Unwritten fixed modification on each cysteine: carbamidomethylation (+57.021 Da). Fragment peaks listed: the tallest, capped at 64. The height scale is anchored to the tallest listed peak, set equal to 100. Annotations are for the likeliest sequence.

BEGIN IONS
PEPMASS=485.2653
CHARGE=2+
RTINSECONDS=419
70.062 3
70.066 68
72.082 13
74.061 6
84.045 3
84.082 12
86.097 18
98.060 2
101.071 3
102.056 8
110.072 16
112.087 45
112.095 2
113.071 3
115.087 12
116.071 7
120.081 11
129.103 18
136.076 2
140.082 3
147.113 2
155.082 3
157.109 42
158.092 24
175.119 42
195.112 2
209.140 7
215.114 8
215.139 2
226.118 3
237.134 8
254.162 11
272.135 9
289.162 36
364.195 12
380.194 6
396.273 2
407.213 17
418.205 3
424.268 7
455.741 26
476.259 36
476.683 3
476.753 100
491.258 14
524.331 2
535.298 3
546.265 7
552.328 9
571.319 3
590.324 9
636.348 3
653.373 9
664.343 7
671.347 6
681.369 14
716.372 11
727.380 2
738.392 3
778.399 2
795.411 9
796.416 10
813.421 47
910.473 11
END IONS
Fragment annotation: 175.119 = y1 | 289.162 = y3 | 418.205 = y4 | 546.265 = y5 | 716.372 = y7 | 813.421 = y8 | 407.213 = y8^2 | 254.162 = b2 | 424.268 = b4 | 552.328 = b5 | 681.369 = b6 | 738.392 = b7 | 795.411 = b8 | 157.109 = y1-H2O | 158.092 = y1-NH3 | 215.114 = y2-NH3 | 272.135 = y3-NH3 | 237.134 = b2-NH3 | 535.298 = b5-NH3 | 664.343 = b6-NH3 | 396.273 = a4 | 524.331 = a5 | 653.373 = a6 | 476.259 = p-H2O^2 | 476.753 = p-NH3^2 | 155.082 = PG internal | 70.066 = imm. P | 84.045 = imm. E-H2O | 86.097 = imm. L/I | 101.071 = imm. Q | 102.056 = imm. E | 112.087 = imm. R-NH3
Leading candidate: RPGLQEGGR (prob. 99%)
Calculated monoisotopic mass: 968.5152 Da; Explained intensity: 72%; Cleavages seen: 7 of 8; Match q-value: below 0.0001; Protein match: DUF2058 family protein (MXAN_1417, Q1DCE9); Protein positions: 33-41

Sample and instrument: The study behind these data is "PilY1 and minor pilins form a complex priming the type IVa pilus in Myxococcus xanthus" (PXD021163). Species sampled: Myxococcus xanthus DK 1622. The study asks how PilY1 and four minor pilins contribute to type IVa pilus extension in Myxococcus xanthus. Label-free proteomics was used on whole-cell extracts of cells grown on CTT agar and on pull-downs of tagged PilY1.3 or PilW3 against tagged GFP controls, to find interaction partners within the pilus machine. Experimental condition: strain: DK1622 derivative. Peptides were produced with trypsin as the protease. Instrument used: Q Exactive.